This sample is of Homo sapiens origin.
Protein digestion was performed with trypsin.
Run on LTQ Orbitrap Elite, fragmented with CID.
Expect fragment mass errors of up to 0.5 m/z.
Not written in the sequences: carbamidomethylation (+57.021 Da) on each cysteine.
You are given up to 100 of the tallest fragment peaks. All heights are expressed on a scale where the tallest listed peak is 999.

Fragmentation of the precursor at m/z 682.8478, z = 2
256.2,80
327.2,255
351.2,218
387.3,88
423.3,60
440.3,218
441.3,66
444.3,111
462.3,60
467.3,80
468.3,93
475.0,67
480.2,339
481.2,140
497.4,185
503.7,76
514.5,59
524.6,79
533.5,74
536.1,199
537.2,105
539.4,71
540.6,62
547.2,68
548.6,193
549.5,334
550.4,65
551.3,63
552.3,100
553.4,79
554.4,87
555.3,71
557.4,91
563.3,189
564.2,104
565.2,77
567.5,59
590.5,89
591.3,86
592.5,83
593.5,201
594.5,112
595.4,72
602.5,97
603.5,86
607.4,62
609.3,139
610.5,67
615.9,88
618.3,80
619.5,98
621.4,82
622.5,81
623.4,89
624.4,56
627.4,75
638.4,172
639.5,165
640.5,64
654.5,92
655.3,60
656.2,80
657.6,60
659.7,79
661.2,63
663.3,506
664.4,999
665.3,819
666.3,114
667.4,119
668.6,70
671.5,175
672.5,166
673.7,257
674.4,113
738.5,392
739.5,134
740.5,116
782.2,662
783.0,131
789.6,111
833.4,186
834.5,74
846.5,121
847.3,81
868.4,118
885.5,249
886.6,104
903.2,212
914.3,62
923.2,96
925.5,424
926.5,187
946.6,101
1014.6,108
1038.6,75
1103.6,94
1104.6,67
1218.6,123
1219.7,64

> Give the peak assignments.
- 925.5: y8+
- 738.5: b8+
- 480.2: y4+
- 327.2: b4+
- 885.5: b9+
- 440.3: b5+
- 351.2: y3+
- 926.5: y8+ iso1
- 497.4: b6+
- 481.2: y4+ iso1
- 609.3: y5-H2O+
- 739.5: b8+ iso1
- 1218.6: b12+
- 868.4: y7+
- 740.5: y6+
- 1014.6: b10+
- 886.6: b9+ iso1
- 256.2: b3+
- 1038.6: y9+
- 627.4: y5+
- 610.5: y5-H2O+ iso1
- 441.3: b5+ iso1
- 1219.7: b12+ iso1
- 607.4: b7-H2O+
- 423.3: b5-NH3+
- 462.3: y4-H2O+

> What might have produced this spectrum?
#1 [+42.0106]-AAAALGQLFEGM[+15.9949]K: 99%

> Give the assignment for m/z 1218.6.
The peak at m/z 1218.6 belongs to b12+, i.e. the first 12 residues (AAAALGQLFEGM), charge 1+.